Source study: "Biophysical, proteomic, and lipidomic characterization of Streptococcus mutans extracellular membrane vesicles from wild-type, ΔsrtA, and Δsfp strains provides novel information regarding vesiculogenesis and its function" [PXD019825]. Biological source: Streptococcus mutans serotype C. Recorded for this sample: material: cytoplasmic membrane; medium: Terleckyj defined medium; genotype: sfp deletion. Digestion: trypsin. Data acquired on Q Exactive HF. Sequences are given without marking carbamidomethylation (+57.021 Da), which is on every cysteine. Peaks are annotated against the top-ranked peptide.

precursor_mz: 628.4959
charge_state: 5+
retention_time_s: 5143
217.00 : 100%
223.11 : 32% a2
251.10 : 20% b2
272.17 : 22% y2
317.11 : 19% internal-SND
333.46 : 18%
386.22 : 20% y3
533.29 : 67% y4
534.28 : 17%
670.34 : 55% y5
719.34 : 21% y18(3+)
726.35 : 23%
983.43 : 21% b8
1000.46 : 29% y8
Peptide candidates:
1) YSNDLKDFIADNHLDLTYSNEHFNPR [0.90]
Modified residues: none
Share of listed intensity explained: 66%
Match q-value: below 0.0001
Protein: Dipeptidase (IGS65_001815, A0AAX1K648)
Residues: 203-228
Stretches of unproven order: Y1-S2, N3-F8, I9-Y18, S19-E21, P25-R26